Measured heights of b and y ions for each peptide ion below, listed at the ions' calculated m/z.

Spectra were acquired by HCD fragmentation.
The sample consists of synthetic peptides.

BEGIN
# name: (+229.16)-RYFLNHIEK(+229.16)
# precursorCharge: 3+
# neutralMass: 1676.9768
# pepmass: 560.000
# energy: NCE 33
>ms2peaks
    376.276; 56.0 <y1>
    378.234; 19.0 <y4^2>
    435.256; 4.0 <y5^2>
    462.269; 25.0 <b5^2>
    505.318; 100.0 <y2>
    530.798; 86.0 <b6^2>
    549.335; 10.0 <b2>
    565.332; 6.0 <y7^2>
    587.340; 24.0 <b7^2>
    618.402; 48.0 <y3>
    651.861; 8.0 <b8^2>
    755.461; 4.0 <y4>
    809.487; 6.0 <b4>
    923.530; 19.0 <b5>
    1060.589; 6.0 <b6>
END

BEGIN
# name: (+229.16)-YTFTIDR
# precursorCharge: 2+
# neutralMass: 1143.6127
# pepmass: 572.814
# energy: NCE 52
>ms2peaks
    175.119; 100.0 <y1>
    290.146; 7.0 <y2>
    393.234; 30.0 <b1>
    403.230; 3.0 <y3>
    494.281; 34.0 <b2>
    504.278; 3.0 <y4>
    641.350; 10.0 <b3>
    651.346; 2.0 <y5>
    742.397; 2.0 <b4>
END

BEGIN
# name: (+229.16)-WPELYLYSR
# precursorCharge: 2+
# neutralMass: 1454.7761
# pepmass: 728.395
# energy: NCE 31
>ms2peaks
    175.119; 14.0 <y1>
    262.151; 3.0 <y2>
    416.250; 61.0 <b1>
    538.298; 2.0 <y4>
    642.345; 8.0 <b3>
    701.362; 3.0 <y5>
    755.429; 10.0 <b4>
    814.446; 10.0 <y6>
    918.492; 16.0 <b5>
    943.488; 3.0 <y7>
    1031.576; 16.0 <b6>
    1040.541; 100.0 <y8>
    1194.640; 5.0 <b7>
    1281.672; 7.0 <b8>
END

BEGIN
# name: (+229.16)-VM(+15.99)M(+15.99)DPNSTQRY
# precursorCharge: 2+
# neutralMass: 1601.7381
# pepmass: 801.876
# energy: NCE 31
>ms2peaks
    329.239; 9.0 <b1>
    466.241; 1.0 <y3>
    476.274; 2.0 <b2>
    567.289; 1.0 <y4>
    654.321; 1.0 <y5>
    711.339; 2.0 <b10^2>
    865.416; 100.0 <y7>
    949.432; 1.0 <b6>
    980.443; 2.0 <y8>
    1137.512; 1.0 <b8>
    1274.514; 1.0 <y10>
END

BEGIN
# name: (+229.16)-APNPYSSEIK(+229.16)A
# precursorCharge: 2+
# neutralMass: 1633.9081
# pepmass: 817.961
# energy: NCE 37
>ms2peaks
    301.207; 100.0 <b1>
    398.260; 5.0 <b2>
    447.313; 30.0 <y2>
    512.303; 27.0 <b3>
    560.397; 19.0 <y3>
    562.313; 8.0 <y8^2>
    609.356; 2.0 <b4>
    667.861; 3.0 <y10^2>
    689.440; 7.0 <y4>
    772.419; 5.0 <b5>
    773.438; 8.0 <b10^2>
    776.472; 13.0 <y5>
    859.451; 3.0 <b6>
    863.504; 19.0 <y6>
    946.483; 2.0 <b7>
    1026.567; 5.0 <y7>
    1075.526; 6.0 <b8>
    1123.620; 23.0 <y8>
    1188.610; 3.0 <b9>
    1237.663; 3.0 <y9>
    1334.715; 19.0 <y10>
END

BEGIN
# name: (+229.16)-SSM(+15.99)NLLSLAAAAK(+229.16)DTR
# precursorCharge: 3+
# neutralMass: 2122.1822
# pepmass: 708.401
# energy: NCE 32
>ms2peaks
    175.119; 5.0 <y1>
    276.167; 100.0 <y2>
    616.862; 5.0 <y10^2>
    665.313; 10.0 <b4>
    778.397; 5.0 <b5>
    890.526; 5.0 <y6>
    924.519; 75.0 <b14^2>
    961.563; 10.0 <y7>
    1032.600; 5.0 <y8>
    1232.716; 5.0 <y10>
END

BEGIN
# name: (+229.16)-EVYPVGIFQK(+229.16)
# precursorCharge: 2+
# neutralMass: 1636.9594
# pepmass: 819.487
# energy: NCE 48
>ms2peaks
    359.213; 100.0 <b1>
    376.276; 15.0 <y1>
    458.281; 37.0 <b2>
    504.334; 6.0 <y2>
    621.345; 17.0 <b3>
    651.403; 7.0 <y3>
    718.397; 2.0 <b4>
    764.487; 1.0 <y4>
    817.466; 2.0 <b5>
    821.508; 3.0 <y5>
    874.487; 2.0 <b6>
    1017.629; 1.0 <y7>
END

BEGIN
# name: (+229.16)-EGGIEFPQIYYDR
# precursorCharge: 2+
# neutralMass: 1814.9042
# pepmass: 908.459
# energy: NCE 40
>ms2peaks
    175.119; 84.0 <y1>
    290.146; 7.0 <y2>
    359.213; 27.0 <b1>
    416.234; 13.0 <b2>
    453.209; 8.0 <y3>
    473.256; 44.0 <b3>
    586.340; 33.0 <b4>
    616.273; 12.0 <y4>
    715.382; 100.0 <b5>
    729.357; 8.0 <y5>
    857.415; 2.0 <y6>
    862.451; 59.0 <b6>
    954.468; 22.0 <y7>
    959.504; 4.0 <b7>
    1087.562; 17.0 <b8>
    1101.536; 19.0 <y8>
    1200.646; 2.0 <b9>
    1230.579; 5.0 <y9>
    1343.663; 1.0 <y10>
    1363.710; 1.0 <b10>
    1400.684; 3.0 <y11>
    1457.706; 12.0 <y12>
END

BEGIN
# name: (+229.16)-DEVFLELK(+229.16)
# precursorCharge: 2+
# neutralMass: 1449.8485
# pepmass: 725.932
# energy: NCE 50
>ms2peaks
    345.197; 75.0 <b1>
    376.276; 26.0 <y1>
    474.240; 100.0 <b2>
    489.360; 18.0 <y2>
    573.308; 50.0 <b3>
    618.402; 8.0 <y3>
    720.377; 31.0 <b4>
    731.486; 3.0 <y4>
    833.461; 8.0 <b5>
    878.555; 3.0 <y5>
    962.503; 4.0 <b6>
END

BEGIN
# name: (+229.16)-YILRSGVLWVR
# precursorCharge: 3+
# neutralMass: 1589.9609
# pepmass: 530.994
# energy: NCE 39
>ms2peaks
    175.119; 100.0 <y1>
    274.187; 11.1 <y2>
    388.255; 22.2 <b4^2>
    393.234; 27.8 <b1>
    460.267; 33.3 <y3>
    506.318; 44.4 <b2>
    509.816; 22.2 <b7^2>
    566.358; 77.8 <b8^2>
    573.351; 38.9 <y4>
    599.875; 11.1 <y10^2>
    619.402; 22.2 <b3>
    659.398; 61.1 <b9^2>
    672.419; 5.6 <y5>
    708.932; 22.2 <b10^2>
    729.441; 22.2 <y6>
    816.473; 38.9 <y7>
    1131.709; 5.6 <b8>
END

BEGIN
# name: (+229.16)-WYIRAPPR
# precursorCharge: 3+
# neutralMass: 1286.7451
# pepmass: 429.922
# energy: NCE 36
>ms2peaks
    175.119; 73.0 <y1>
    185.116; 8.0 <y3^2>
    272.172; 17.0 <y2>
    298.685; 4.0 <y5^2>
    355.227; 6.0 <y6^2>
    369.224; 49.0 <y3>
    416.250; 49.0 <b1>
    424.753; 63.0 <b4^2>
    436.759; 14.0 <y7^2>
    440.262; 59.0 <y4>
    460.271; 46.0 <b5^2>
    508.798; 8.0 <b6^2>
    579.313; 100.0 <b2>
    596.363; 7.0 <y5>
    692.397; 37.0 <b3>
    872.510; 2.0 <y7>
END